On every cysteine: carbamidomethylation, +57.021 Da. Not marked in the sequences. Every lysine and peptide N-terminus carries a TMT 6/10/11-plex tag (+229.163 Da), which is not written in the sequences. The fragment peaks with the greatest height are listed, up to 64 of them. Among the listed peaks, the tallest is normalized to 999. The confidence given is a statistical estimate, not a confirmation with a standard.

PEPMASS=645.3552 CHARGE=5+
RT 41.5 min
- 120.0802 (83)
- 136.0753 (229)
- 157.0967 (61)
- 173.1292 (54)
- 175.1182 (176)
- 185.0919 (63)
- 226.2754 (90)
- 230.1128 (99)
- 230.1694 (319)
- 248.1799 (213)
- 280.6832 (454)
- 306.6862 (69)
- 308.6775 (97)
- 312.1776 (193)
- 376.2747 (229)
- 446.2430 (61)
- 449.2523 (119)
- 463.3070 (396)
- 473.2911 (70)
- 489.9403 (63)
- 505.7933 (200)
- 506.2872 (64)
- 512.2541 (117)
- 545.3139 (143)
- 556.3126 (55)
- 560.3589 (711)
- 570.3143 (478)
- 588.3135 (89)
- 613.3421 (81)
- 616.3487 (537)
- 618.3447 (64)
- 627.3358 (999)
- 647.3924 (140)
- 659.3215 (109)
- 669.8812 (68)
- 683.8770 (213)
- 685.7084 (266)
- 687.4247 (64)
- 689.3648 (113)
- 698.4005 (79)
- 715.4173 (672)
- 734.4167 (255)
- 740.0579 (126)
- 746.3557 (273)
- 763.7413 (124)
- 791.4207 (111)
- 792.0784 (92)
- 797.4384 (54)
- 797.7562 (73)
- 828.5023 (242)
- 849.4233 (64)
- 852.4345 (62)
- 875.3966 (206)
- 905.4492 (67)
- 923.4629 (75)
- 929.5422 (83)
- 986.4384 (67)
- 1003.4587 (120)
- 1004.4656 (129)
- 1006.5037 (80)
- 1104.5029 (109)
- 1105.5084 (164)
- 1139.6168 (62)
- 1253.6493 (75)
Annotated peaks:
y(1) +K	376.2747
y(2) +S	463.3070
y(3) +P	560.3589
y(3)^2+	280.6832
y(4) +S	647.3924
y(5) +S	734.4167
b(3)^2+ +RPE	306.6862
b(6)^2+ +PST	449.2523
b(7)^2+ +L	505.7933
b(8) +E	1139.6168
b(8)^2+	570.3143
b(9)^2+ +N	627.3358
b(10)^2+ +I	683.8770
b(13)^2+ +TDD	849.4233
b(14)^3+ +K	685.7084
b(15)^3+ +Y	740.0579
b(16)^3+ +A	763.7413
internal-PS-CO	157.0967
internal-PS	185.0919
internal-DK	473.2911
internal-DDK	588.3135
internal-TDDK	689.3648
imm. Y	136.0753
cleaved tag	230.1694
Putative peptide: RPEPSTLENITDDKYATVSSPSK - 0.99
Mods: only the fixed ones
Elemental formula: C132[13C]12H235N32[15N]3O47
Calculated monoisotopic mass: 3221.7388 Da
Precursor error: +0.2 ppm
Bonds covered: 15 of 22
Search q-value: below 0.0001
Neutral mass: 3221.740 Da
Order not shown by the fragments: R1-E3, P4-T6, T11-D13, T17-V18

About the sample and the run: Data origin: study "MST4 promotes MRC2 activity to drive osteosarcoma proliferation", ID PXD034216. The biological material was derived from Homo sapiens. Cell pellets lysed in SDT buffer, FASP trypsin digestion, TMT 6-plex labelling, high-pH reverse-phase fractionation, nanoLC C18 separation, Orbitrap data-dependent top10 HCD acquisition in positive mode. Recorded for this sample: strain: SaOS-2; material: osteosarcoma cells; tmt mix: MST4 overexpression and empty vector control, three replicates each. Proteins were cut into peptides with trypsin. Measured on Orbitrap Fusion (HCD).